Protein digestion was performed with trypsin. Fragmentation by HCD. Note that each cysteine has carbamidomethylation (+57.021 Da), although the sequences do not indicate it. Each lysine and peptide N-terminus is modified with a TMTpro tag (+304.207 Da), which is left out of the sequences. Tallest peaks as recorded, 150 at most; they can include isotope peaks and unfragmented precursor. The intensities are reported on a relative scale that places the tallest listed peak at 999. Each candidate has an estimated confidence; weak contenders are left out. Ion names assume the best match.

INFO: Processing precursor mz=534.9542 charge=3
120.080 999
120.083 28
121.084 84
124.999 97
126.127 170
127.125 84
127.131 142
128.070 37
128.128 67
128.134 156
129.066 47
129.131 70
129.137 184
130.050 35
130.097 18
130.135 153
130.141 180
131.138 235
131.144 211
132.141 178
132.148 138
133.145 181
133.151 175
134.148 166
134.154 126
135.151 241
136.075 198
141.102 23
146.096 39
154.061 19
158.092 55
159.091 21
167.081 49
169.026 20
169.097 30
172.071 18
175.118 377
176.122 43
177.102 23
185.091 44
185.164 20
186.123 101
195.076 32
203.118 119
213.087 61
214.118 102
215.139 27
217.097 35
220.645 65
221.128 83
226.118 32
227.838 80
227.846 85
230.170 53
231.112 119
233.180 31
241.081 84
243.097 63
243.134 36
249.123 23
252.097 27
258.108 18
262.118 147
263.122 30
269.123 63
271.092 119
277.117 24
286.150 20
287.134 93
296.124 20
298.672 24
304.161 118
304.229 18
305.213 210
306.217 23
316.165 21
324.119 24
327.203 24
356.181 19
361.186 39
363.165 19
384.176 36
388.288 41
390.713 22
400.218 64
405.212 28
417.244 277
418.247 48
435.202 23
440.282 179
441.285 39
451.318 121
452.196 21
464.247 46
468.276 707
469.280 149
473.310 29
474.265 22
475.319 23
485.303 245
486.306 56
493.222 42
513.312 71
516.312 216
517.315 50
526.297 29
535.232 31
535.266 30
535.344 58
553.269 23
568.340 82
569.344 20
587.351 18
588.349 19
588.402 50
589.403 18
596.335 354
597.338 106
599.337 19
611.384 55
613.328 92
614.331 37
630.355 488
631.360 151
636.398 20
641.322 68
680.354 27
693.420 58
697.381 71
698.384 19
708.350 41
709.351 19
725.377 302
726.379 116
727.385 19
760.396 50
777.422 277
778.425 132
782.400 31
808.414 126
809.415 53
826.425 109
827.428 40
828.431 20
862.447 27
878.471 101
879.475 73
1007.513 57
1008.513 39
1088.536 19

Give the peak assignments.
  175.12 y1+
  304.16 y2+
  417.24 y3+
  516.31 y4+
  630.36 y5+
  777.42 y6+
  878.47 y7+
  1007.51 y8+
  468.28 b1+
  596.34 b2+
  725.38 b3+
  826.43 b4+
  158.09 y1-NH3+
  286.15 y2-H2O+
  287.13 y2-NH3+
  400.22 y3-NH3+
  613.33 y5-NH3+
  760.40 y6-NH3+
  708.35 b3-NH3+
  808.41 b4-H2O+
  440.28 a1+
  568.34 a2+
  697.38 a3+
  186.12 internal NV-CO
  214.12 internal NV
  215.14 internal IE-CO
  221.13 internal TF-CO
  231.11 internal TF-H2O
  243.13 internal IE
  249.12 internal TF
  258.11 internal QE
  262.12 internal FN
  327.20 internal NVI
  361.19 internal FNV
  363.17 internal TFN
  120.08 imm. F
  136.08 imm. Y
  305.21 whole tag
  126.13 tag reporter
  127.13 tag reporter
  127.13 tag reporter
  128.13 tag reporter
  128.13 tag reporter
  129.13 tag reporter
  129.14 tag reporter
  130.14 tag reporter
  130.14 tag reporter
  131.14 tag reporter
  131.14 tag reporter
  132.14 tag reporter
  132.15 tag reporter
  133.15 tag reporter
  133.15 tag reporter
  134.15 tag reporter
  134.15 tag reporter
  135.15 tag reporter
  121.08 imm. F isotope
  176.12 y1+ isotope
  263.12 internal FN isotope
  306.22 whole tag isotope
  418.25 y3+ isotope
  441.29 a1+ isotope
  469.28 b1+ isotope
  517.32 y4+ isotope
  569.34 a2+ isotope
  597.34 b2+ isotope
  614.33 y5-NH3+ isotope
  631.36 y5+ isotope
  698.38 a3+ isotope
  709.35 b3-NH3+ isotope
  726.38 b3+ isotope
  727.39 b3+ 2nd isotope
  778.43 y6+ isotope
  809.42 b4-H2O+ isotope
  827.43 b4+ isotope
  828.43 b4+ 2nd isotope
  879.48 y7+ isotope
  1008.51 y8+ isotope

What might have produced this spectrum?
- YQETFNVIER, 99%